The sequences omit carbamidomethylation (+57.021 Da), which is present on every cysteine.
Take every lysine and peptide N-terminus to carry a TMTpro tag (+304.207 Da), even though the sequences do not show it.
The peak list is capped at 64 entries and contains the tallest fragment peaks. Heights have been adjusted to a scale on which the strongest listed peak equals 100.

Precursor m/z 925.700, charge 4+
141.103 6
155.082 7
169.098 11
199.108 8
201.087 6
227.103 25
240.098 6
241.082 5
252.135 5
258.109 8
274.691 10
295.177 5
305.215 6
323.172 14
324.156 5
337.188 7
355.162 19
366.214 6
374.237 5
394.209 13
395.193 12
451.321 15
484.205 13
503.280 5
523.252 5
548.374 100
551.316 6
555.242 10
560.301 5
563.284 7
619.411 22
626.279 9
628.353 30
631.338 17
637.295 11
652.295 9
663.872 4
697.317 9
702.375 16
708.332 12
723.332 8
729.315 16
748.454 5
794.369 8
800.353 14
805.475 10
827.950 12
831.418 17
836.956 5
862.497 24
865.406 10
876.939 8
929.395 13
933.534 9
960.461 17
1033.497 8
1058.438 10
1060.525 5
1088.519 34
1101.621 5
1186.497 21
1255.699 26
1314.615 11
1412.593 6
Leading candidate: S[Phospho]EGAAEEQPEPAPAPEQEAAAPGPAAGGEAPK (confidence 0.99)
PTMs: phosphorylation on S1
Explained intensity: 86%
Bond coverage: 16 of 31
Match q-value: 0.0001
Organism: Mus musculus
Measured neutral mass: 3698.771 Da
Peaks accounted for: 548.374 y2, 1088.519 b8-H3PO4, 628.353 y11(2+), 1255.699 y11, 227.103 int(PE), 862.497 y6, 619.411 y3, 1186.497 b8, 355.162 int(EQP), 631.338 b4-H3PO4, 831.418 b6-H3PO4, 960.461 b7-H3PO4, 702.375 b5-H3PO4, 729.315 b4, 451.321 y1, 800.353 b5, 323.172 int(APGP), 394.209 int(PGPAA), 484.205 int(EEQP), 929.395 b6, 395.193 int(PEPA), 1314.615 b10-H3PO4, 169.098 int(PA), 274.691 y2(2+), 1058.438 b7, 555.242 int(PEQEA), 805.475 y5, 626.279 int(PEQEAA), 933.534 y7, 652.295 int(PAPEQE), 258.109 int(EQ), 199.108 int(PE-CO), 337.188 int(PAPA), 563.284 int(PEPAPA), 155.082 int(PG), 366.214 y4-NH3(2+), 141.103 int(PA-CO), 201.087 int(AE), 1412.593 b10, 551.316 y9(2+), 305.215 tag ion, 240.098 int(EQ-H2O), 252.135 int(PGP), 1101.621 y9, 523.252 int(PAPEQ), 560.301 b3-H3PO4, 324.156 int(PEP), 503.280 b2-H3PO4, 748.454 y4, 663.872 y12(2+)

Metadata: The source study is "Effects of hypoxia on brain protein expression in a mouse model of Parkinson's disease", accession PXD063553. Material from Mus musculus was analysed. Conditions of this sample: strain: C57BL/6J; material: substantia nigra; extract: phosphopeptide enrichment (Fe-NTA); method: TMTpro multiplex, Orbitrap LC-MS/MS; mixed conditions: alpha-synuclein monomer or preformed fibril injection, normoxia (21% oxygen) or hypoxia (11% oxygen). The proteins had been digested by trypsin. Fragmentation was carried out by HCD.